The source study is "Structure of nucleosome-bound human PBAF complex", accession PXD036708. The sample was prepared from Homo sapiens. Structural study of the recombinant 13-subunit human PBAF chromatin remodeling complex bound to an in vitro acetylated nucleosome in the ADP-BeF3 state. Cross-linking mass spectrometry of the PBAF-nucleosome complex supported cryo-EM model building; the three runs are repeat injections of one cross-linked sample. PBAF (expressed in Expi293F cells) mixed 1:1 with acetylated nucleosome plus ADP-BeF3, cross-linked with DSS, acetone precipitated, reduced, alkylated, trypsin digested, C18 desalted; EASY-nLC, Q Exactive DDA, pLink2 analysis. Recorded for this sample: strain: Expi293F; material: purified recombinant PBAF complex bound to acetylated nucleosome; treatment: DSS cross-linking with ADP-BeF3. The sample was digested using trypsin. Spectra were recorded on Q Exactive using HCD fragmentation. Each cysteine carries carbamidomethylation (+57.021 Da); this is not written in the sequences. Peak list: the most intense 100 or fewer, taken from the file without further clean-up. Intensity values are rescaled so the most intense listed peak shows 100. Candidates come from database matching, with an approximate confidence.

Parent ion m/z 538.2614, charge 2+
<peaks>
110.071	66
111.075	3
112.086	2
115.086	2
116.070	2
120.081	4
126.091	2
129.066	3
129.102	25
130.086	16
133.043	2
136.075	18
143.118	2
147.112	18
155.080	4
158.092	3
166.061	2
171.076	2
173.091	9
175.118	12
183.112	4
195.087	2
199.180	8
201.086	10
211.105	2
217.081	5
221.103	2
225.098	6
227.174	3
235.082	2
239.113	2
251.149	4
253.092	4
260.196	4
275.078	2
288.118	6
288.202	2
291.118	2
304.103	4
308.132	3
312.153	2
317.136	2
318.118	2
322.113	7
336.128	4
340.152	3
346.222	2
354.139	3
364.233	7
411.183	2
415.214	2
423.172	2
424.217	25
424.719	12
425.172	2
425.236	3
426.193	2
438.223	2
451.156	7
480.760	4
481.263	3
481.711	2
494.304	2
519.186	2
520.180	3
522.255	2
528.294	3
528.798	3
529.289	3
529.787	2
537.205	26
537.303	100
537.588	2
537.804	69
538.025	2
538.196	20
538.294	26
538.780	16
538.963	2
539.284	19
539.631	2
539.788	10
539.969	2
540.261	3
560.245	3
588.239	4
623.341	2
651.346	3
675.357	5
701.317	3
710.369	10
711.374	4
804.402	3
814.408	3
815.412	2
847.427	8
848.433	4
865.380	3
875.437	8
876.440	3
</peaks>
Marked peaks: y1 at 175.118, y2 at 288.202, y5 at 675.357, y6 at 804.402, y7 at 875.437, y7^2+ at 438.223, b2 at 201.086, y1-NH3 at 158.092, a2 at 173.091, imm. R-NH3 at 112.086, imm. C(cam) at 133.043, y7 isotope at 876.440
Suggested sequence: AEAECNILR
Confidence: likely, 65%
Other contenders: something unlisted - unlikely, 35%